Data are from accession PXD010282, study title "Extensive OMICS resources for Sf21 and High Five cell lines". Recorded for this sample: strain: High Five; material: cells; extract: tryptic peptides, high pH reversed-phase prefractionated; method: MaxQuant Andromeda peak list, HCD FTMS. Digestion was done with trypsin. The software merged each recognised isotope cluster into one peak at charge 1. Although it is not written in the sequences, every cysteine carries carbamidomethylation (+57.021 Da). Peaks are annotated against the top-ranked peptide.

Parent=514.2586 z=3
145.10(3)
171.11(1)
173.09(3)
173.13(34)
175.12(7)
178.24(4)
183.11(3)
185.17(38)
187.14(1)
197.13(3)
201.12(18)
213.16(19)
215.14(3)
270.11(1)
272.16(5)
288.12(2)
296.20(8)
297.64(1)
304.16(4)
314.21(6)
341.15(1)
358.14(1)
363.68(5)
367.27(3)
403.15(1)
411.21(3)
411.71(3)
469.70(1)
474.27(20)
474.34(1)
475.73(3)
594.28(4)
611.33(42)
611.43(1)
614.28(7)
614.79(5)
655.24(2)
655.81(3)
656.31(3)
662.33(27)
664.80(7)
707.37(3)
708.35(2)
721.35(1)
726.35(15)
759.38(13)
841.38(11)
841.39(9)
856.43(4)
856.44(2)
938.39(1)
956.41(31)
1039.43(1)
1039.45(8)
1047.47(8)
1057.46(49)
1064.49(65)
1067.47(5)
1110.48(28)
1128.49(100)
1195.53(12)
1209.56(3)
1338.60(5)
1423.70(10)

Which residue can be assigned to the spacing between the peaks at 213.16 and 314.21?
Taking the difference yields 101.05, in agreement with threonine (T), residue mass 101.05.

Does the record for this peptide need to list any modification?
Yes. Modification entry: deamidation on N9.

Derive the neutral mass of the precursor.
The value is 1539.754 Da, the product of (m/z − 1.00728) and 3.

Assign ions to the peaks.
y1 +R = 175.12, y2 +E = 304.16, y4 +GL = 474.27, y5 +H = 611.33, y6 +N[+0.9840] = 726.35, y6^2 = 363.68, y7 +D = 841.38, y8 +D = 956.41, y9 +T = 1057.46, y10 +A = 1128.49, y11^2 +V = 614.28, y12^2 +T = 664.80, y13^2 +L = 721.35, b2 +VL = 213.16, b3 +T = 314.21, y6-H2O = 708.35, y8-H2O = 938.39, y8-H2O^2 = 469.70, y9-H2O = 1039.45, y10-H2O = 1110.48, y11-H2O = 1209.56, y12-H2O^2 = 655.81, b3-H2O = 296.20, a2 = 185.17, internal AT-CO = 145.10, internal VA = 171.11, internal AT = 173.09, internal TV-CO = 173.13, internal TV-H2O = 183.11, internal LT-CO = 187.14, internal LT-H2O = 197.13, internal TV = 201.12, internal LT = 215.14, internal ATD-H2O = 270.11, internal TVA = 272.16, internal ATD = 288.12, internal ATDD = 403.15

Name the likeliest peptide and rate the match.
VLTVATDDN[+0.9840]HGLER
Confidence: 99%

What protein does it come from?
procollagen-lysine 5-dioxygenase (LOC113495745, A0A7E5VQ53, Trichoplusia ni), residues 54 to 67.

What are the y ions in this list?
y1, y2, y4, y5, y6, y7, y8, y9, y10, y11, y12 and y13.